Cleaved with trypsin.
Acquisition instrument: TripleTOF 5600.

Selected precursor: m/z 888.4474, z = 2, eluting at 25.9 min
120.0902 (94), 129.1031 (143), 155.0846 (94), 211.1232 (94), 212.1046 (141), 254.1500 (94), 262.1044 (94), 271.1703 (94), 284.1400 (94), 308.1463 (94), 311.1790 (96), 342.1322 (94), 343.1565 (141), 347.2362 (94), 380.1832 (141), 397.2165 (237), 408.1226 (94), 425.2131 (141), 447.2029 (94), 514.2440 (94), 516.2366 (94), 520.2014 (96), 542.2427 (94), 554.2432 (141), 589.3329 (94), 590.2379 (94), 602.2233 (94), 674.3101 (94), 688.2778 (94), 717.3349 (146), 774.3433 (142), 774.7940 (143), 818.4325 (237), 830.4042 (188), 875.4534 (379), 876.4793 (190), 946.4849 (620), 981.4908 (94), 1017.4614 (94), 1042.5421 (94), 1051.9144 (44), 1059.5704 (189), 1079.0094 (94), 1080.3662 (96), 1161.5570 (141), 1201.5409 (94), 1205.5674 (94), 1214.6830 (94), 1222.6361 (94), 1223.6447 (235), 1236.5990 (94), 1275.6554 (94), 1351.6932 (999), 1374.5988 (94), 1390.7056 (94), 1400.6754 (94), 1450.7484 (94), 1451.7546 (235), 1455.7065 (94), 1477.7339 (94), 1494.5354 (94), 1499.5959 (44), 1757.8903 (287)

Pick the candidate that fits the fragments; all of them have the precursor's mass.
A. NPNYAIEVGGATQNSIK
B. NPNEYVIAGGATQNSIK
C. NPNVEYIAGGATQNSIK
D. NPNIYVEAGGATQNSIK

Option C.

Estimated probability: 99%
Fragment assignments:
1351.6932	y13
946.4849	y10
875.4534	y9
397.2165	a4
818.4325	y8
1059.5704	y11
830.4042	b7
129.1031	y1-H2O
212.1046	b2
425.2131	b4
589.3329	y5
1042.5421	y11-NH3
1222.6361	y12
1450.7484	y14